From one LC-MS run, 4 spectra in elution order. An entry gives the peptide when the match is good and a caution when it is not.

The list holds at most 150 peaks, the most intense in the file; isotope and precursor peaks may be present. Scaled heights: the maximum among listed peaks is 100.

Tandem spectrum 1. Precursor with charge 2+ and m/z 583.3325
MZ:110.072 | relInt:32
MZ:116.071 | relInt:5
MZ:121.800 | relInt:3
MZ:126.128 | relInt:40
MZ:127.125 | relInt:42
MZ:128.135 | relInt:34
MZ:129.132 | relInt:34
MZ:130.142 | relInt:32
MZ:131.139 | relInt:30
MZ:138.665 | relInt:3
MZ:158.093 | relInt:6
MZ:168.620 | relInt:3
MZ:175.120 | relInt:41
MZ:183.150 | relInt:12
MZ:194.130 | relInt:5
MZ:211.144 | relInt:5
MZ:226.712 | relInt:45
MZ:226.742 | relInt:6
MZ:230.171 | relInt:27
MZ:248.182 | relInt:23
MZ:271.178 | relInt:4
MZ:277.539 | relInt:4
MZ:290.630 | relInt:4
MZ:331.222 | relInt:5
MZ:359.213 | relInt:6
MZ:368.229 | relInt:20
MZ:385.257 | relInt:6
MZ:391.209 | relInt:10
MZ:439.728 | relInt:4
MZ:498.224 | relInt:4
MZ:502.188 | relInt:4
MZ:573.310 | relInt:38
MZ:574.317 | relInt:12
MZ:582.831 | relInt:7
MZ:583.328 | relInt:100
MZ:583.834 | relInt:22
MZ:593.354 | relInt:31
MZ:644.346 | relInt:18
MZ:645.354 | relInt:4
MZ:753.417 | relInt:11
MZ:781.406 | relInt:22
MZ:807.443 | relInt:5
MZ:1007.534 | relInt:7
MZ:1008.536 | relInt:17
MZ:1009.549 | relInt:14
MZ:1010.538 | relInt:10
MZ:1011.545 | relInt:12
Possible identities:
1. (tmt)-EVDAHPIR - low
2. (tmt)-EVDAHPLR - very low
The I/L forms fit the peaks equally well.
Measured neutral mass: 1164.650 Da
Assignments (top candidate): H immonium = 110.072, tag reporter = 126.128, tag reporter = 127.125, tag reporter = 128.135, tag reporter = 129.132, tag reporter = 130.142, tag reporter = 131.139, y1-NH3+ = 158.093, y1+ = 175.120, int. PI-CO = 183.150, int. PI = 211.144, cleaved tag = 230.171, y2-NH3+ = 271.178, a1+ = 331.222, b1+ = 359.213, y3-NH3+ = 368.229, y3+ = 385.257, b5++ = 391.209, b6++ = 439.728, b3+ = 573.310, b3+ isotope = 574.317, parent++ = 583.328, parent++ isotope = 583.834, y5+ = 593.354, b4+ = 644.346, b4+ isotope = 645.354, a5+ = 753.417, b5+ = 781.406, y7+ = 807.443

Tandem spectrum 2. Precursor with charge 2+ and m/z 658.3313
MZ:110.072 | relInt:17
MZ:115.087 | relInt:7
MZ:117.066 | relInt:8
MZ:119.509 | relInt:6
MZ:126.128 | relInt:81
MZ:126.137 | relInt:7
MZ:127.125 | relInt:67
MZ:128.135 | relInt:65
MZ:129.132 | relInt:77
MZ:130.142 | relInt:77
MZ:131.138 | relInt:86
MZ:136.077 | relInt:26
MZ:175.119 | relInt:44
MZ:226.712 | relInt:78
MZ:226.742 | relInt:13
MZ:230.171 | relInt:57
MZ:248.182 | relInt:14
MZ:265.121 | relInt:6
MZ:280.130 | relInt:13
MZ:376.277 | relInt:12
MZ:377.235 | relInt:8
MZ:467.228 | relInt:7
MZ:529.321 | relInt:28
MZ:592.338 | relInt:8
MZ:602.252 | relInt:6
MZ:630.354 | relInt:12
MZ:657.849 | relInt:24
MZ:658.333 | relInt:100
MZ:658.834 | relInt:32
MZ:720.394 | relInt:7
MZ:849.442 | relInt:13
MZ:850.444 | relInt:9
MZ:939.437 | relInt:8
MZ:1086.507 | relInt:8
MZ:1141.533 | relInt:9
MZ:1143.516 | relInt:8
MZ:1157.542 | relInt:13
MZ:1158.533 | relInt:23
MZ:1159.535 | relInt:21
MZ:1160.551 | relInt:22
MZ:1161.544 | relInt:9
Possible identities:
1. (tmt)-FSQQEYER - fairly high
Mass error: +5.6 ppm
Explained intensity: 69%
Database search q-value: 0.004
Measured neutral mass: 1314.648 Da
Assignments: tag reporter = 126.128, tag reporter = 127.125, tag reporter = 128.135, tag reporter = 129.132, tag reporter = 130.142, tag reporter = 131.138, Y immonium = 136.077, y1+ = 175.119, cleaved tag = 230.171, b1+ = 377.235, y3+ = 467.228, b3+ = 592.338, parent++ = 658.333, parent++ isotope = 658.834, b4+ = 720.394, b5+ = 849.442, b5+ isotope = 850.444, y7+ = 939.437, b7+ = 1141.533

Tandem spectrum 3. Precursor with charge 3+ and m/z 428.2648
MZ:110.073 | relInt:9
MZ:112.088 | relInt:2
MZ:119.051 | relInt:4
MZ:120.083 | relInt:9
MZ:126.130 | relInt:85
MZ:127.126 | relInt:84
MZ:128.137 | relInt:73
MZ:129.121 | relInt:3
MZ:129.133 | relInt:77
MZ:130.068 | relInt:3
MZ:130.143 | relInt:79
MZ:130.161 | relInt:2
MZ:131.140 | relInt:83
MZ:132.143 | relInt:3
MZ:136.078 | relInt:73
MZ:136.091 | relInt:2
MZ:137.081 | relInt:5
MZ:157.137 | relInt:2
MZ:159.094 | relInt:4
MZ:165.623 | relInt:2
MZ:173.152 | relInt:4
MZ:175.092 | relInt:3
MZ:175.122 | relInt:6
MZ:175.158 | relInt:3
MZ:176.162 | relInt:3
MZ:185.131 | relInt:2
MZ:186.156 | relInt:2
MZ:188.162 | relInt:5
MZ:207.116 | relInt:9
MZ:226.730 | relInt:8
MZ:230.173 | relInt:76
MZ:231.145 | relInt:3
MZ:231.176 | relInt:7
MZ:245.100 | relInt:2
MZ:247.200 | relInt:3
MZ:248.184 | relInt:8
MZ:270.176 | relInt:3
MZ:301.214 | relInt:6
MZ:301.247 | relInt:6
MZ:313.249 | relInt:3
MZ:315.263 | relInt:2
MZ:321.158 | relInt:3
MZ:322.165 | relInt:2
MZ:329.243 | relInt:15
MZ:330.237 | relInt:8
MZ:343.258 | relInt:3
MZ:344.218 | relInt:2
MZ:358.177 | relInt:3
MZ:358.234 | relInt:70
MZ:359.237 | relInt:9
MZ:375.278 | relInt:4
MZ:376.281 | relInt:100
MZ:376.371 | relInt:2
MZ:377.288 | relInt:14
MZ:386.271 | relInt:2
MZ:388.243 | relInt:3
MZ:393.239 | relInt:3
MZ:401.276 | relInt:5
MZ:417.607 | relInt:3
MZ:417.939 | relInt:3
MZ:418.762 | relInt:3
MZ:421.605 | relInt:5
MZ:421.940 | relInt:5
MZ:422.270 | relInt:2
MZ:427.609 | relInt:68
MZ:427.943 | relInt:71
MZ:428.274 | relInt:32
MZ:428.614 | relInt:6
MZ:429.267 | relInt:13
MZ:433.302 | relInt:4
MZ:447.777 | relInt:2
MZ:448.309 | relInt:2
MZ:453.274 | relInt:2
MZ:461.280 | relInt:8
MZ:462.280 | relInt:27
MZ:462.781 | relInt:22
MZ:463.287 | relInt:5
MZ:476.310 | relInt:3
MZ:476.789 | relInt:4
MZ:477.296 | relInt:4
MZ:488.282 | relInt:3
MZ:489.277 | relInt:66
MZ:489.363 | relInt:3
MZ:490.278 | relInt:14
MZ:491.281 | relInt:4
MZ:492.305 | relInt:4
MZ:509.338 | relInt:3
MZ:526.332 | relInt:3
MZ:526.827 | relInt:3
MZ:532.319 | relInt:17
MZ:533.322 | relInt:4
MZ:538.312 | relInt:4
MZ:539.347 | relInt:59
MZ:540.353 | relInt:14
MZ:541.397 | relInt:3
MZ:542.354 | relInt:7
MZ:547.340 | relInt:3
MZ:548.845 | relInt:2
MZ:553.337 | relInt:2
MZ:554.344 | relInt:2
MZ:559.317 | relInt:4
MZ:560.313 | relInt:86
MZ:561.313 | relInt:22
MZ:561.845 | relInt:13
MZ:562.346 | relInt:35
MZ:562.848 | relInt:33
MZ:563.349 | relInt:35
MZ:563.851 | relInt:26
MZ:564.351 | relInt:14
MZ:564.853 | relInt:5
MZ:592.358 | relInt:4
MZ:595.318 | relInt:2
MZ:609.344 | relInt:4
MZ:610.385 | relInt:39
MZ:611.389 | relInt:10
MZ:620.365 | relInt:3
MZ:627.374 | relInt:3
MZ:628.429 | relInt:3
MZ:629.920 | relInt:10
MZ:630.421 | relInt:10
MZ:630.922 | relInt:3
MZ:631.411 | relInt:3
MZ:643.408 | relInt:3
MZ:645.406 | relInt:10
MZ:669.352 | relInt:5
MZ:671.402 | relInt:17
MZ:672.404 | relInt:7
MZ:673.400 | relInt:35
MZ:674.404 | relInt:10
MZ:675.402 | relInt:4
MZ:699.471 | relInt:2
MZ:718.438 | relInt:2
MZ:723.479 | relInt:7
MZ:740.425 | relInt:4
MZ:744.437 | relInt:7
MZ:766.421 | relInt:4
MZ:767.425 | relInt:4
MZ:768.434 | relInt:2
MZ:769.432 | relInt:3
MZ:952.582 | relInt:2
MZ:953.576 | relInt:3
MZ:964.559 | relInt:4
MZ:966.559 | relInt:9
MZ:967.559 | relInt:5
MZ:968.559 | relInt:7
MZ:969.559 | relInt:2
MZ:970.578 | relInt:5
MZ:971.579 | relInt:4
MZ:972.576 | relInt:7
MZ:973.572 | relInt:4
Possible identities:
1. (tmt)-QMALAYK(tmt) - fairly high
Mass error: +16.0 ppm
Explained intensity: 61%
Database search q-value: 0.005
Measured neutral mass: 1281.773 Da
Assignments: tag reporter = 126.130, tag reporter = 127.126, tag reporter = 128.137, tag reporter = 129.133, tag reporter = 130.143, tag reporter = 131.140, tag reporter isotope = 132.143, Y immonium = 136.078, Y immonium isotope = 137.081, int. AL-CO = 157.137, int. AL = 185.131, cleaved tag = 230.173, cleaved tag isotope = 231.176, y2++ = 270.176, a1+ = 330.237, b1+ = 358.234, b1+ isotope = 359.237, y1+ = 376.281, y1+ isotope = 377.288, a2+ = 461.280, b2+ = 489.277, b2+ isotope = 490.278, b2+ 2nd isotope = 491.281, a3+ = 532.319, a3+ isotope = 533.322, y2+ = 539.347, y2+ isotope = 540.353, b3+ = 560.313, b3+ isotope = 561.313, y3+ = 610.385, y3+ isotope = 611.389, a4+ = 645.406, b4+ = 673.400, b4+ isotope = 674.404, b4+ 2nd isotope = 675.402, b5+ = 744.437

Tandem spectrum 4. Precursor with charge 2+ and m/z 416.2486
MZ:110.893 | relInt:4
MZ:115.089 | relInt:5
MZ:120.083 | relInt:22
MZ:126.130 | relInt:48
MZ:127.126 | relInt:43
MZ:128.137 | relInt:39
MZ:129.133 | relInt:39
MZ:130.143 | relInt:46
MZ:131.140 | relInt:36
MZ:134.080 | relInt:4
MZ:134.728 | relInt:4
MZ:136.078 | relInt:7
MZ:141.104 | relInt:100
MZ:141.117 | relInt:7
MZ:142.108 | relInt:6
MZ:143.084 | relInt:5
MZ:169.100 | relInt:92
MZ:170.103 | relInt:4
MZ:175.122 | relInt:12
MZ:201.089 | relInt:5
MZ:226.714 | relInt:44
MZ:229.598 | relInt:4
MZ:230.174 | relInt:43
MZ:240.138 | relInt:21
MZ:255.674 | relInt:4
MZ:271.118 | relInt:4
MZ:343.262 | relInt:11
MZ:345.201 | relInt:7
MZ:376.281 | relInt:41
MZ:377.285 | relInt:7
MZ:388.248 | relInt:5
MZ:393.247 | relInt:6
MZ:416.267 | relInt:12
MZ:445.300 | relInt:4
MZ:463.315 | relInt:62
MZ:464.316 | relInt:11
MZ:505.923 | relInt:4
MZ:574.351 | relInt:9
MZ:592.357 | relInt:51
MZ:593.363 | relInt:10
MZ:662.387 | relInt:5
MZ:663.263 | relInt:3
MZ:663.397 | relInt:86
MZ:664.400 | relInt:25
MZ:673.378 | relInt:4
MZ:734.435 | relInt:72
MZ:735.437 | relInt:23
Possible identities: unidentified
Measured neutral mass: 830.483 Da

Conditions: Sample organism: Arabidopsis thaliana. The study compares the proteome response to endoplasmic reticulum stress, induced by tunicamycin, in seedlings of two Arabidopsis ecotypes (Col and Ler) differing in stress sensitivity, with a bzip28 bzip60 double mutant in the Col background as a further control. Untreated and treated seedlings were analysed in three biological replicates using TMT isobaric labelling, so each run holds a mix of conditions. Conditions of this sample: material: whole seedlings. Protein digestion was performed with trypsin. Fragmentation was carried out by HCD, with Q Exactive as the instrument.